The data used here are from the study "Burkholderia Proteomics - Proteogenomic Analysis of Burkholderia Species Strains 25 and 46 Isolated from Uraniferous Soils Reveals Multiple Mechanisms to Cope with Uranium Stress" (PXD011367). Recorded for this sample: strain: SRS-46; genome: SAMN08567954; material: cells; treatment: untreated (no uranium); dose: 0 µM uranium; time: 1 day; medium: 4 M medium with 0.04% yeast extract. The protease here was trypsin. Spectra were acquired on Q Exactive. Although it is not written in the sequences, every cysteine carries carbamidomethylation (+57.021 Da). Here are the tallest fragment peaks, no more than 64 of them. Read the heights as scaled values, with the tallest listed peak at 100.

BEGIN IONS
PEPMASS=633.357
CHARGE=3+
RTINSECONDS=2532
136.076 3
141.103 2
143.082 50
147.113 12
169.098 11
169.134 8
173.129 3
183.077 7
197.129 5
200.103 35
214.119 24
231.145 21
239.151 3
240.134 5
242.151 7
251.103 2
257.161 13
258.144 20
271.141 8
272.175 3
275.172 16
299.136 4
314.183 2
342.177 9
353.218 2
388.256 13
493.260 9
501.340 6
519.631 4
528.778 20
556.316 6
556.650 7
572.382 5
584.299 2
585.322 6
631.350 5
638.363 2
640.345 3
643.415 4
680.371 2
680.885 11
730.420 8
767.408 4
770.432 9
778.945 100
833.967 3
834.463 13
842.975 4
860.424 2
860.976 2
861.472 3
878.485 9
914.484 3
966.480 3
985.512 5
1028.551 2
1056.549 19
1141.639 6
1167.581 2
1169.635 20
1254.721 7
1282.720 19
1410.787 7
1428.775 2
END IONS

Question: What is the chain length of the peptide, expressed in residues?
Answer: The peptide is 18 residues long.

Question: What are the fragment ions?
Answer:
ion	m/z
y2-17	258.144
y2	275.172
y2-18	257.161
y3	388.256
y1	147.113
y12^2	680.885
b3	242.151
y4	501.340
y5	572.382
y11^2	631.350
y6	643.415

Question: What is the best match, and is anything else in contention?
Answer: VAAQPAVARDEFAALLQK
Probability: 0.99